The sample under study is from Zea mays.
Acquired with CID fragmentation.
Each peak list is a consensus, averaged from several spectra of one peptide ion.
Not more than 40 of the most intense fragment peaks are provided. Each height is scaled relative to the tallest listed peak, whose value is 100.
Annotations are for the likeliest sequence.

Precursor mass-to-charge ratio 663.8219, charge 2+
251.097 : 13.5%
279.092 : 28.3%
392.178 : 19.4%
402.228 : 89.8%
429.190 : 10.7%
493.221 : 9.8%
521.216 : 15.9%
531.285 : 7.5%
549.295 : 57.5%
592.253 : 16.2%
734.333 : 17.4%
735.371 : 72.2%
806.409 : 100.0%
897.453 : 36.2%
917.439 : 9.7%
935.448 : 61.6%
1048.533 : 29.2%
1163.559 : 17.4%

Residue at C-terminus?
Lysine (K).

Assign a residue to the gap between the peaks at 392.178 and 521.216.
The step is 129.038; glutamate (E) has residue mass 129.043 and matches it.

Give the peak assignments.
y(4)	402.23
y(5) +F	549.30
y(6) +W	735.37
y(7) +A	806.41
y(8) +E	935.45
y(9) +L	1048.53
y(10) +D	1163.56
b(2) +YD	279.09
b(3) +L	392.18
b(4) +E	521.22
b(5) +A	592.25
y(5)-H2O	531.29
y(8)-H2O	917.44
a(2)	251.10
a(4)	493.22
int DLEA	429.19

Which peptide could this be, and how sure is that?
YDLEAWFPASK 0.99